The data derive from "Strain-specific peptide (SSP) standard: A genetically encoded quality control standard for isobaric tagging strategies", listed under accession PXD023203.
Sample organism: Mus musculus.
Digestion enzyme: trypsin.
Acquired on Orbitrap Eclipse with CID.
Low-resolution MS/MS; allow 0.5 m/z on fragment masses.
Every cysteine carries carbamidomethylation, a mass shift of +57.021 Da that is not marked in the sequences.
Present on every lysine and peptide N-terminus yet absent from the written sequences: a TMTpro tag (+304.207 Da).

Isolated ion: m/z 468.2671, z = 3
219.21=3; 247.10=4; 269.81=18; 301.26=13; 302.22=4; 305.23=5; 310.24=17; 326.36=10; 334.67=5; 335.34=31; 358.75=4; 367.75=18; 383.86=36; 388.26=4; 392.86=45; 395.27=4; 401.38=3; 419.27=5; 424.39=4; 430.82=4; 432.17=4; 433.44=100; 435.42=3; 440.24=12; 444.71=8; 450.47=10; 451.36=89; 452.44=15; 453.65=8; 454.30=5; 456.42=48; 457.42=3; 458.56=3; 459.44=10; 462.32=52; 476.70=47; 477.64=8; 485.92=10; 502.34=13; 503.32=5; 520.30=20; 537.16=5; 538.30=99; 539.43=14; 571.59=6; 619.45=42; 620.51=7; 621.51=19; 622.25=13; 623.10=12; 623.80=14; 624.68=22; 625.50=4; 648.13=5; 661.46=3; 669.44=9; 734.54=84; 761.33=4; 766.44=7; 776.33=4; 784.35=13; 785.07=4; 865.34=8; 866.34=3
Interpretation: QSVDMSK
Confidence: confident
Chemical formula: C47[13C]14H105N11[15N]4O19S | Monoisotopic mass: 1401.7783 Da | Precursor mass error: +0.8 ppm | Intensity explained: 57% | Protein match: Adrenodoxin, mitochondrial (Fdx1, P46656) | Taxon: Mus musculus
Annotated peaks:
- y2^2, 269.81
- y3^2, 335.34
- b4^2, 367.75
- y4^2, 392.86
- y1, 451.36
- y1+i, 452.44
- precursor-18^3, 462.32
- b6^2, 476.70
- y6^2, 485.92
- b2-18, 502.34
- b2, 520.30
- y2, 538.30
- y2+i, 539.43
- b3, 619.45
- b3+i, 620.51
- y3, 669.44
- b4, 734.54
- y4, 784.35
- b5, 865.34
- b5+i, 866.34